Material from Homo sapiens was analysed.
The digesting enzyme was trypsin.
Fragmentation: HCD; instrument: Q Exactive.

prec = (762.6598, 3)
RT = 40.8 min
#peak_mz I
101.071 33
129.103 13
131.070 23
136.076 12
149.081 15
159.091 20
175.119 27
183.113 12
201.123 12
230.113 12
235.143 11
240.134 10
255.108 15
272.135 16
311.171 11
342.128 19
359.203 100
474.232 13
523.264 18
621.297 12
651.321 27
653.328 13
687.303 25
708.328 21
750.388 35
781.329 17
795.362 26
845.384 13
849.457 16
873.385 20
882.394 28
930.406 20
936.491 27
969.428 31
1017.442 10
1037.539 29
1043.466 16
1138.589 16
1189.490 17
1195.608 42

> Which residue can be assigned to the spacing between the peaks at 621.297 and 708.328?
They sit 87.031 apart, and that matches serine (S) (residue mass 87.032).

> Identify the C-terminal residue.
Arginine, written R.

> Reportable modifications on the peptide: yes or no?
None to report.

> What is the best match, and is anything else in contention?
#1 DRPSSGSWGSGDQSSSSFDPSR: 0.99

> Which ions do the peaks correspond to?
359.20: y3
101.07: immonium Q
969.43: y9
882.39: y8
175.12: y1
795.36: y7
687.30: b7
708.33: y6
930.41: b9
159.09: immonium W
873.39: b8
1189.49: b12
272.14: b2
255.11: b2-NH3
474.23: y4
845.38: a8
621.30: y5
1017.44: b10

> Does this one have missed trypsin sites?
Zero missed sites.

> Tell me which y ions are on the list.
y1, y3, y4, y5, y6, y7, y8 and y9.